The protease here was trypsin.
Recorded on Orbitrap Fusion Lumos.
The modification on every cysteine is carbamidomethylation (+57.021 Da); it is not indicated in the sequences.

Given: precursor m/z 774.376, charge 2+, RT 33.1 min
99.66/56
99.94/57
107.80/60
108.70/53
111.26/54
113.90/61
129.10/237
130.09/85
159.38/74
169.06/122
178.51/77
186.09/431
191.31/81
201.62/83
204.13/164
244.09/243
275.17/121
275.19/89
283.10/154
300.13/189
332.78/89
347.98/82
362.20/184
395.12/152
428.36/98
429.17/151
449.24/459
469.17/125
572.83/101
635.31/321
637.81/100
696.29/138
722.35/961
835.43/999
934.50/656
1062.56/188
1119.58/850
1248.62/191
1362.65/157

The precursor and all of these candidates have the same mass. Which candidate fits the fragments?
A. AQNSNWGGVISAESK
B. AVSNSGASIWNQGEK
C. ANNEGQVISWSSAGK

C, ANNEGQVISWSSAGK.

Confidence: almost certain, 99%
Interpreted peaks: [(129.10, "y1-H2O"), (130.09, "y1-NH3"), (169.06, "b2-NH3"), (186.09, "b2"), (204.13, "y2"), (244.09, "internal NE"), (275.17, "y3"), (283.10, "b3-NH3"), (300.13, "b3"), (362.20, "y4"), (429.17, "b4"), (449.24, "y5"), (469.17, "b5-NH3"), (635.31, "y6"), (696.29, "b7-NH3"), (722.35, "y7"), (835.43, "y8"), (934.50, "y9"), (1062.56, "y10"), (1119.58, "y11"), (1248.62, "y12"), (1362.65, "y13")]